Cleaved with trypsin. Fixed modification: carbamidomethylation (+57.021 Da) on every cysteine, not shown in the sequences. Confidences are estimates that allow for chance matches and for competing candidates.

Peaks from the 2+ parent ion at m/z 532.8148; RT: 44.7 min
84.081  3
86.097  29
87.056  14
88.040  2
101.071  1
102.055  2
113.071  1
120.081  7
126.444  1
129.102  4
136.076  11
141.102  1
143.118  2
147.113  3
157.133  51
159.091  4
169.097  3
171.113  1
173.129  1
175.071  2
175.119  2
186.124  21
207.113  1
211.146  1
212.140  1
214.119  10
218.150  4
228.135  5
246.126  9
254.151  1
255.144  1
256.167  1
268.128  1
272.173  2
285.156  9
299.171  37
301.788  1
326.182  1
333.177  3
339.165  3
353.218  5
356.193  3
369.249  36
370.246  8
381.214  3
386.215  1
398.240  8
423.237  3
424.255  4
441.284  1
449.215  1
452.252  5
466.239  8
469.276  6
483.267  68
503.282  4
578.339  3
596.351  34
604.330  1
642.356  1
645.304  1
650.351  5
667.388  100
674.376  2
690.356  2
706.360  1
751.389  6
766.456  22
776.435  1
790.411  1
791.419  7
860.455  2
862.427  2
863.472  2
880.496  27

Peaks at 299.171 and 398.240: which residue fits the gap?
The spacing comes out at 99.069. That corresponds to valine (V), residue mass 99.068.

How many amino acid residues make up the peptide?
Number of residues: 11.

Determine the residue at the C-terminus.
Arginine (R).

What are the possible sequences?
#1 ALNVALPGGPR | 0.99

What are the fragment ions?
L/I immonium 86.097; N immonium 87.056; VA-CO internal 143.118; a2 157.133; VA internal 171.113; y1 175.119; NV-CO internal 186.124; NV internal 214.119; LN internal 228.135; y2-NH3 255.144; y2 272.173; NVA internal 285.156; b3 299.171; a4 370.246; b4-NH3 381.214; y4 386.215; b4 398.240; a5 441.284; b5-NH3 452.252; y5-NH3 466.239; b5 469.276; y5 483.267; y6 596.351; y7 667.388; y8 766.456; b9-NH3 776.435; y9-NH3 863.472; y9 880.496

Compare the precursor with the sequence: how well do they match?
The calculated m/z equals 532.8142; accordingly, the error equals +1.1 ppm.

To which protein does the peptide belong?
MPN domain-containing protein (SMACR_02111, A0A8S8ZKF6), residues 293 to 303.

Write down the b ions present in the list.
b3, b4 and b5.

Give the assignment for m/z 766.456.
mz=766.456; ion=y8; description=the last 8 residues (VALPGGPR), charge 1+